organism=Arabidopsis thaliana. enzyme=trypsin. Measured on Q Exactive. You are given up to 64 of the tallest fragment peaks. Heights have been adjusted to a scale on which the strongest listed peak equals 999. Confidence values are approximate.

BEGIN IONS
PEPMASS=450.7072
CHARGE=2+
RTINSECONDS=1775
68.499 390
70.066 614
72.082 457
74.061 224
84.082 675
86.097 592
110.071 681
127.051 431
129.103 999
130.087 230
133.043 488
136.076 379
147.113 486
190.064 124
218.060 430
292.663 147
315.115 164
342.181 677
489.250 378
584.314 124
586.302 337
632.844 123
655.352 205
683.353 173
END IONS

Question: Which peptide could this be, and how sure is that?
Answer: C[Carbamidomethyl]GPPPMNK (99%)

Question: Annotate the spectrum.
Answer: y1 +K (147.113) | y4 +PMN (489.250) | y5 +P (586.302) | y6 +P (683.353) | y6 2+ (342.181) | b2 +C[Carbamidomethyl]G (218.060) | b3 +P (315.115) | y1-H2O (129.103) | y1-NH3 (130.087) | a1 (133.043) | a2 (190.064) | Imm-P (70.066) | Imm-K-NH3 (84.082)

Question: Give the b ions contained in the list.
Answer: b2 and b3.

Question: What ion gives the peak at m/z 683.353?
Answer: The ion y6 accounts for m/z 683.353: the last 6 residues (PPPMNK), charge 1+.

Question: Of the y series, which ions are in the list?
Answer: y1, y4, y5 and y6.

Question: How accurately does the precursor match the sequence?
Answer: Theoretical m/z = 450.7069, thus error = +0.6 ppm.